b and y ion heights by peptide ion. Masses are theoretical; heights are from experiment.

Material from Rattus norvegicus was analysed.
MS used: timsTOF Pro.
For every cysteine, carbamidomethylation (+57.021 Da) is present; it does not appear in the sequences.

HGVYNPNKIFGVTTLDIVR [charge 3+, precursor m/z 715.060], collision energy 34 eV
334.661=53 = b6++
387.271=40 = y3
455.730=59 = b8++
502.298=56 = y4
512.272=100 = b9++
571.262=49 = b5
585.806=63 = b10++
614.317=52 = b11++
615.382=29 = y5
663.851=25 = b12++
668.315=28 = b6
714.375=39 = b13++
716.430=36 = y6
782.358=30 = b7
817.478=36 = y7
843.981=40 = y15++
878.954=18 = b16++
910.453=16 = b8
916.546=13 = y8
973.568=27 = y9
975.046=52 = y17++
1003.557=44 = y18++
1120.636=26 = y10
1233.720=20 = y11

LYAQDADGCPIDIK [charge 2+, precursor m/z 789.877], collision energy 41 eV
260.197=62 = y2
277.155=84 = b2
476.250=86 = b4
585.361=100 = y5
591.277=65 = b5
662.314=40 = b6
745.391=24 = y6
777.341=62 = b7
802.413=53 = y7
834.363=9 = b8
917.440=89 = y8
994.393=49 = b9
1091.446=57 = b10
1103.504=20 = y10
1302.599=25 = y12
1319.557=14 = b12
1432.641=30 = b13
1465.663=29 = y13

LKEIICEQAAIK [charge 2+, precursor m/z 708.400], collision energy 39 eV
242.186=60 = b2
331.234=50 = y3
371.229=40 = b3
402.271=39 = y4
484.313=18 = b4
597.397=6 = b5
659.372=40 = y6
819.403=100 = y7
886.470=25 = b7
932.487=71 = y8
1045.571=36 = y9
1085.566=6 = b9
1156.603=36 = b10
1174.614=34 = y10

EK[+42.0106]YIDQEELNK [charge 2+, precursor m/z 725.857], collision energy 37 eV
261.156=21 = y2
300.155=44 = b2
374.240=55 = y3
463.219=64 = b3
503.282=31 = y4
576.303=41 = b4
632.325=27 = y5
691.330=13 = b5
760.384=28 = y6
819.388=8 = b6
875.411=100 = y7
948.431=13 = b7
988.495=40 = y8
1077.474=18 = b8
1151.558=37 = y9
1190.558=5 = b9
1304.600=16 = b10

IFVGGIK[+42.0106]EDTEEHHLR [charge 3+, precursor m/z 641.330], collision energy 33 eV
261.160=23 = b2
288.203=9 = y2
360.228=15 = b3
425.262=33 = y3
474.271=5 = b5
562.321=16 = y4
583.265=8 = y9++
587.355=9 = b6
668.318=26 = y10++
691.363=6 = y5
724.860=11 = y11++
753.371=26 = y12++
757.461=3 = b7
781.882=100 = y13++
820.406=10 = y6
831.416=56 = y14++
904.950=28 = y15++
921.454=10 = y7
1001.530=8 = b9
1036.481=28 = y8
1165.523=2 = y9
1335.629=6 = y10

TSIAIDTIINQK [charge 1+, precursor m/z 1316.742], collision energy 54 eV
302.171=69 = b3
373.208=53 = b4
389.214=57 = y3
502.298=100 = y4
601.319=58 = b6
702.367=52 = b7
716.430=51 = y6
815.451=19 = b8
928.535=37 = b9
1170.636=23 = b11

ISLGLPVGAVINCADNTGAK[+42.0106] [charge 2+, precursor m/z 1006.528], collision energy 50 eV
260.160=79 = y2
317.182=58 = y3
371.229=100 = b4
418.230=52 = y4
484.313=61 = b5
532.273=67 = y5
581.366=48 = b6
647.299=37 = y6
680.434=24 = b7
718.337=50 = y7
737.456=74 = b8
808.493=11 = b9
878.367=68 = y8
907.561=53 = b10
992.410=60 = y9
1020.645=17 = b11
1105.494=79 = y10
1134.688=59 = b12
1204.563=37 = y11
1294.719=25 = b13
1528.742=54 = y15
1594.826=10 = b16